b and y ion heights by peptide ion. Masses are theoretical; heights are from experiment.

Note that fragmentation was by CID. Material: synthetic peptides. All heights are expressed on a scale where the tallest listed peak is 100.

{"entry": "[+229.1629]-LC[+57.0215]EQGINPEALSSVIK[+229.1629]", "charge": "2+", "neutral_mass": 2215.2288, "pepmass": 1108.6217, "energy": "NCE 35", "peak_mz": [343.2543, 376.2757, 489.3598, 503.2849, 586.8580, 588.4282, 632.3275, 643.8795, 675.4603, 700.4215, 728.9323, 760.3861, 762.4922, 792.9615, 817.4075, 857.4828, 875.5764, 930.4916, 937.4982, 946.6135, 1044.5345, 1075.6560, 1141.5873, 1172.7089, 1270.6299, 1286.7517, 1341.6670, 1399.8358, 1454.7511, 1456.8573, 1541.7831, 1584.9159, 1628.8152, 1713.9584, 1727.8835, 1840.9677, 1873.9891], "y": [8, 38, 32, 11, 4, 9, 26, 4, 16, 4, 3, 19, 31, 1, 29, 4, 24, 46, 4, 26, 100, 9, 3, 55, 24, 40, 13, 8, 12, 23, 7, 14, 5, 5, 11, 24, 5], "annotation": ["b1", "y1", "y2", "b2", "y9(2+)", "y3", "b3", "y10(2+)", "y4", "y11(2+)", "y12(2+)", "b4", "y5", "y13(2+)", "b5", "y14(2+)", "y6", "b6", "y15(2+)", "y7", "b7", "y8", "b8", "y9", "b9", "y10", "b10", "y11", "b11", "y12", "b12", "y13", "b13", "y14", "b14", "b15", "y15"]}

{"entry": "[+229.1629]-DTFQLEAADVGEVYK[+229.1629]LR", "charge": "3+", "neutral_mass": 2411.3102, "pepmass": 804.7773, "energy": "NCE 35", "peak_mz": [288.2030, 345.1971, 404.7657, 446.2448, 454.3000, 518.8213, 547.3320, 593.3132, 596.8662, 645.4609, 654.3797, 689.8983, 721.3718, 725.4168, 789.9381, 808.5242, 834.4559, 846.4801, 907.5927, 910.5094, 963.4985, 984.0436, 1034.5356, 1036.6353, 1063.0646, 1093.6567, 1105.5728, 1119.6066, 1192.7251, 1220.5996, 1307.7521, 1319.6681, 1378.7892, 1449.8263, 1505.7322, 1578.8689], "y": [1, 6, 3, 7, 10, 2, 8, 9, 100, 5, 6, 7, 33, 13, 7, 4, 15, 8, 7, 4, 20, 7, 22, 8, 6, 23, 6, 16, 8, 33, 5, 2, 3, 3, 2, 2], "annotation": ["y2", "b1", "y4(2+)", "b2", "y5(2+)", "y6(2+)", "y7(2+)", "b3", "y8(2+)", "y3", "y9(2+)", "y10(2+)", "b4", "y11(2+)", "y12(2+)", "y4", "b5", "y13(2+)", "y5", "y14(2+)", "b6", "y15(2+)", "b7", "y6", "b15(2+)", "y7", "b8", "b16(2+)", "y8", "b9", "y9", "b10", "y10", "y11", "b12", "y12"]}

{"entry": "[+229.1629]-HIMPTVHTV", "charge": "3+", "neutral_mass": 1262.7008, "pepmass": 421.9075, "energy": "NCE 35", "peak_mz": [219.1339, 240.6602, 306.1805, 327.1845, 354.7068, 356.1928, 367.2291, 392.7047, 405.2307, 455.2613, 480.3132, 523.2944, 556.3090, 573.8182, 611.3537, 653.3617, 784.4022], "y": [4, 16, 71, 100, 1, 2, 22, 13, 3, 3, 88, 13, 3, 2, 54, 85, 1], "annotation": ["y2", "b2(2+)", "b3(2+)", "y6(2+)", "b4(2+)", "y3", "b1", "y7(2+)", "b5(2+)", "y4", "b2", "b7(2+)", "y5", "b8(2+)", "b3", "y6", "y7"]}

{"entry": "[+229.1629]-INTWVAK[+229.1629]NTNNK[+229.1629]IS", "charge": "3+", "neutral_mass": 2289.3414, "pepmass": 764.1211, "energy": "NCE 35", "peak_mz": [343.2543, 457.2972, 558.3448, 576.3918, 636.3975, 688.9167, 690.4348, 693.4189, 724.4353, 743.9427, 744.4242, 773.9695, 800.9642, 804.4777, 843.4926, 857.9857, 867.0092, 905.5254, 914.5297, 917.5330, 974.5544, 1019.5683, 1036.6146, 1271.7876, 1376.8262, 1447.8633], "y": [16, 13, 16, 9, 42, 22, 13, 24, 44, 64, 31, 9, 18, 16, 27, 13, 31, 18, 13, 24, 100, 27, 7, 2, 2, 7], "annotation": ["b1", "b2", "b3", "y3", "b7(2+)", "y8(2+)", "y4", "b8(2+)", "y9(2+)", "b9(2+)", "b4", "y10(2+)", "b10(2+)", "y5", "b5", "b11(2+)", "y11(2+)", "y6", "b6", "y12(2+)", "y13(2+)", "y7", "b12(2+)", "b7", "y8", "y9"]}

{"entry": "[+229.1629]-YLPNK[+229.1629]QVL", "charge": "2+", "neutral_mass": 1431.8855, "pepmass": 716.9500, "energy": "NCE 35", "peak_mz": [393.2336, 464.2949, 506.3176, 520.8369, 537.8392, 601.8685, 603.3704, 651.4027, 830.5297, 927.5825, 1040.6665, 1074.6711], "y": [48, 1, 52, 2, 18, 95, 2, 100, 4, 99, 30, 2], "annotation": ["b1", "y6(2+)", "b2", "y7(2+)", "b5(2+)", "b6(2+)", "b3", "b7(2+)", "y5", "y6", "y7", "b5"]}

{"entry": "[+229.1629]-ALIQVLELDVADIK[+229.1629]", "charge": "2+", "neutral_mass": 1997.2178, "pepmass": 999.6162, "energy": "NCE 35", "peak_mz": [301.2073, 376.2757, 414.2914, 489.3598, 527.3754, 604.3867, 655.4340, 675.4238, 736.4321, 754.5024, 774.4922, 849.5162, 867.5865, 889.5192, 1002.6033, 1109.7131, 1131.6459, 1224.7401, 1244.7300, 1323.8085, 1343.7983, 1394.8456, 1471.8569, 1509.8726, 1584.9410, 1622.9567, 1698.0250], "y": [10, 27, 35, 100, 43, 23, 74, 27, 1, 80, 66, 1, 65, 45, 4, 38, 42, 62, 68, 27, 33, 19, 37, 80, 19, 16, 11], "annotation": ["b1", "y1", "b2", "y2", "b3", "y3", "b4", "y4", "y11(2+)", "b5", "y5", "y13(2+)", "b6", "y6", "y7", "b8", "y8", "b9", "y9", "b10", "y10", "b11", "y11", "b12", "y12", "b13", "y13"]}

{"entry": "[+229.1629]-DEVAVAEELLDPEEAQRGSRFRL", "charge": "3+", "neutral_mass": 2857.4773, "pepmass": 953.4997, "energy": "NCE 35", "peak_mz": [345.1971, 446.2672, 474.2397, 545.8151, 573.3082, 591.3726, 610.3364, 644.3453, 674.8577, 678.4045, 723.3840, 735.4260, 743.4137, 780.8975, 814.4508, 837.4395, 891.5272, 893.9816, 943.4934, 1023.0242, 1058.5427, 1062.5365, 1072.5360, 1090.6228, 1134.5632, 1143.5955, 1185.6200, 1193.1296, 1212.6139, 1219.6654, 1257.6510, 1298.7041, 1413.7311, 1445.7607, 1560.7877], "y": [5, 2, 3, 4, 4, 1, 6, 7, 2, 2, 100, 3, 9, 4, 7, 8, 5, 3, 6, 2, 3, 4, 7, 2, 2, 4, 8, 6, 2, 2, 6, 4, 56, 2, 1], "annotation": ["b1", "y7(2+)", "b2", "y9(2+)", "b3", "y4", "y10(2+)", "b4", "y11(2+)", "y5", "y12(2+)", "y6", "b5", "y13(2+)", "b6", "y14(2+)", "y7", "y15(2+)", "b7", "y17(2+)", "y18(2+)", "b17(2+)", "b8", "y9", "b19(2+)", "y20(2+)", "b9", "y21(2+)", "b20(2+)", "y10", "y22(2+)", "b10", "b11", "y12", "y13"]}

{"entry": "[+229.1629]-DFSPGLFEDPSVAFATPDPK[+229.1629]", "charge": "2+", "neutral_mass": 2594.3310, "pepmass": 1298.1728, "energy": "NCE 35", "peak_mz": [376.2757, 473.3285, 492.2656, 579.2976, 685.4082, 733.3718, 786.4559, 846.4559, 857.4930, 993.5243, 1004.5614, 1009.0276, 1075.5985, 1122.5669, 1174.6670, 1237.5939, 1261.6990, 1358.7517, 1421.6786, 1473.7787, 1520.7471, 1591.7842, 1602.8213, 1738.8525, 1749.8896, 1809.8896, 1910.9374], "y": [2, 100, 3, 11, 15, 2, 8, 7, 5, 5, 6, 1, 8, 10, 2, 95, 1, 57, 3, 6, 8, 8, 3, 5, 4, 8, 14], "annotation": ["y1", "y2", "b2", "b3", "y4", "b5", "y5", "b6", "y6", "b7", "y7", "y17(2+)", "y8", "b8", "y9", "b9", "y10", "y11", "b11", "y12", "b12", "b13", "y13", "b14", "y14", "b15", "b16"]}

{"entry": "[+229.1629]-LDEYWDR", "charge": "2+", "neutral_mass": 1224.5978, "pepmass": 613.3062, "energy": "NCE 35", "peak_mz": [175.1190, 290.1459, 343.2543, 442.1827, 458.2812, 476.2252, 587.3238, 639.2885, 750.3871, 768.3311, 883.3581, 936.4664, 1051.4934], "y": [10, 2, 15, 4, 91, 5, 41, 42, 46, 70, 20, 19, 100], "annotation": ["y1", "y2", "b1", "y6(2+)", "b2", "y3", "b3", "y4", "b4", "y5", "y6", "b5", "b6"]}